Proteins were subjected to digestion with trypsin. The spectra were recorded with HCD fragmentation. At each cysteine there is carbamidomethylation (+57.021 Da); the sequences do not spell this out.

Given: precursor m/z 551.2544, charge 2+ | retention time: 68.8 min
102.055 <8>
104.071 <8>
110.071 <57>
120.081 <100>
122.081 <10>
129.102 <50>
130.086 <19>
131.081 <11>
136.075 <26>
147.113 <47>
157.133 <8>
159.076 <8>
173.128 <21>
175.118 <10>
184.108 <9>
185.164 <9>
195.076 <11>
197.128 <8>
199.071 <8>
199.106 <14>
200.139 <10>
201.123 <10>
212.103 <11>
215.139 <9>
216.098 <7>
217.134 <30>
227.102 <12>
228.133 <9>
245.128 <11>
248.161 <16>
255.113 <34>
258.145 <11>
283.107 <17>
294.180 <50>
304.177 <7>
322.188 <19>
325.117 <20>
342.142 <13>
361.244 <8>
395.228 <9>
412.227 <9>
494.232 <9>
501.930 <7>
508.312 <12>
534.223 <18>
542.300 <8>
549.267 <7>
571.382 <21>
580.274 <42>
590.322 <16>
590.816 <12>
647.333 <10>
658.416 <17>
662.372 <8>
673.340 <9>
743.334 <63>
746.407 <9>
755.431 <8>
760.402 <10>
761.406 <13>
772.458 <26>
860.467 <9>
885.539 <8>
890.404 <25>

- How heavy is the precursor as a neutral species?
  1100.494 Da, the result of (m/z minus 1.00728) times 2.

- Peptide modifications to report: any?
  No.

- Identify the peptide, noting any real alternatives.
  NPFYGNDFK, probability 99%

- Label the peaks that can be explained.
  120.081 is imm. F, 129.102 is y1-H2O, 130.086 is y1-NH3, 136.075 is imm. Y, 147.113 is y1, 184.108 is a2, 195.076 is b2-NH3, 212.103 is b2, 294.180 is y2, 342.142 is b3-NH3, 494.232 is y8^2+, 580.274 is y5, 743.334 is y6, 890.404 is y7

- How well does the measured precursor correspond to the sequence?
  The error is +1.4 ppm, given a calculated m/z of 551.2536.

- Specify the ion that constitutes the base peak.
  The annotation at m/z 120.081 is imm. F, which stands for the immonium ion of phenylalanine.